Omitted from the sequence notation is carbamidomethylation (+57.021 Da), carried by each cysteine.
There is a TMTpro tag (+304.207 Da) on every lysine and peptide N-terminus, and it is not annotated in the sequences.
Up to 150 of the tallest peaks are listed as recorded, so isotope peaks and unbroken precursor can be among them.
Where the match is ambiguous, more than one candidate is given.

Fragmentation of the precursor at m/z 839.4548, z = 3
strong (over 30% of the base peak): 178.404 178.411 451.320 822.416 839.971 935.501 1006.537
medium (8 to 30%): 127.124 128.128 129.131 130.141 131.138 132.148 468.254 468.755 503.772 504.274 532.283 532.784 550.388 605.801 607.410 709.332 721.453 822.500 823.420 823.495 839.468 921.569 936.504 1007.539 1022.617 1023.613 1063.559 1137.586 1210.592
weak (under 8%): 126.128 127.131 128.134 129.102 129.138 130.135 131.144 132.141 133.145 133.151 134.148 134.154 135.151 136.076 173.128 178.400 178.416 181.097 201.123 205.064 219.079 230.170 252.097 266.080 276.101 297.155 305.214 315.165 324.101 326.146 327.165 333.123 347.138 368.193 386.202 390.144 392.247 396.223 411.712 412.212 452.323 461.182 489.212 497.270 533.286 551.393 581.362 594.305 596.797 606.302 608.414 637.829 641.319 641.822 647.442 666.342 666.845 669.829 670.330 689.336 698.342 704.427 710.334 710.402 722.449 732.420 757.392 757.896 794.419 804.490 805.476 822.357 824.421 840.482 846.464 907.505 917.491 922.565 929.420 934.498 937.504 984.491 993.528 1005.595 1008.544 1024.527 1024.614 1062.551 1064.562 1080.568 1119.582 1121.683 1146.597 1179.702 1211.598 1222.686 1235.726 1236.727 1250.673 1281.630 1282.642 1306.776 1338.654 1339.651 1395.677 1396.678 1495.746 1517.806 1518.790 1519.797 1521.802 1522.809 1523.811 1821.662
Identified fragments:
m/z 451.320: y1
m/z 822.416: b5
m/z 935.501: b6
m/z 1006.537: b7
m/z 822.500: y5
m/z 607.410: y3
m/z 936.504: b6 iso1
m/z 709.332: b4
m/z 1007.539: b7 iso1
m/z 1022.617: y7
m/z 1063.559: b8
m/z 823.420: b5 iso1
m/z 721.453: y4
m/z 1023.613: y7 iso1
m/z 550.388: y2
m/z 1210.592: b9
m/z 129.131: tag reporter
m/z 127.124: tag reporter
m/z 130.141: tag reporter
m/z 128.128: tag reporter
m/z 131.138: tag reporter
m/z 132.148: tag reporter
m/z 921.569: y6
m/z 1064.562: b8 iso1
m/z 128.134: tag reporter
m/z 1211.598: b9 iso1
m/z 131.144: tag reporter
m/z 452.323: y1 iso1
m/z 133.151: tag reporter
m/z 127.131: tag reporter
m/z 129.138: tag reporter
m/z 276.101: internal-AGM(+15.99)
m/z 134.148: tag reporter
m/z 805.476: y5-NH3
m/z 135.151: tag reporter
m/z 134.154: tag reporter
m/z 126.128: tag reporter
m/z 130.135: tag reporter
m/z 710.334: b4 iso1
m/z 133.145: tag reporter
m/z 1005.595: y7-NH3
m/z 608.414: y3 iso1
m/z 922.565: y6 iso1
m/z 594.305: b3
m/z 205.064: internal-GM(+15.99)
m/z 132.141: tag reporter
m/z 201.123: internal-VT
m/z 1395.677: b12
m/z 1235.726: y10
m/z 1396.678: b12 iso1
m/z 173.128: internal-VT-CO
m/z 1282.642: b10 iso1
m/z 305.214: tag ion
m/z 907.505: a6
m/z 1281.630: b10
m/z 1008.544: b7 iso2
m/z 219.079: internal-M(+15.99)A
m/z 704.427: y4-NH3
m/z 347.138: internal-AGM(+15.99)A
m/z 1146.597: b9-CH4SO
m/z 804.490: y5-H2O
m/z 824.421: b5 iso2
m/z 1121.683: y8
m/z 551.393: y2 iso1
m/z 1236.727: y10 iso1
m/z 1024.614: y7 iso2
m/z 297.155: internal-VTN-H2O
m/z 392.247: b1
m/z 917.491: b6-H2O
m/z 1339.651: b11 iso1
m/z 315.165: internal-VTN
m/z 1338.654: b11
m/z 794.419: a5
m/z 937.504: b6 iso2
m/z 333.123: internal-GM(+15.99)AG
m/z 1306.776: y11
Top candidate: SSDDLLAGM(+15.99)AGGVTVTNGVK
Chance of being right: 0.99
Modified residues: oxidation on M9; Elemental formula: C94[13C]14H184N24[15N]4O37S; Theoretical neutral mass: 2515.3449 Da; Error: -0.9 ppm; Source protein: Cytospin-A (SPECC1L, Q69YQ0); Observed mass: 2515.343 Da; Order not fixed by the main ion series: S2-D3

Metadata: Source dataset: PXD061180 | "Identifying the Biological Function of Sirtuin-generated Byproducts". Taxonomy: Homo sapiens. Experimental condition: strain: HCT116; material: cell lysate; extract: soluble fraction after 48-58 °C heat gradient; multiplexed treatments: water control, O-acetyl-ADP-ribose, ADP-ribose, nicotinamide, NAD, AMP (1 mM each). The peptides come from proteins digested with trypsin. Run on Orbitrap Fusion Lumos, fragmented with HCD.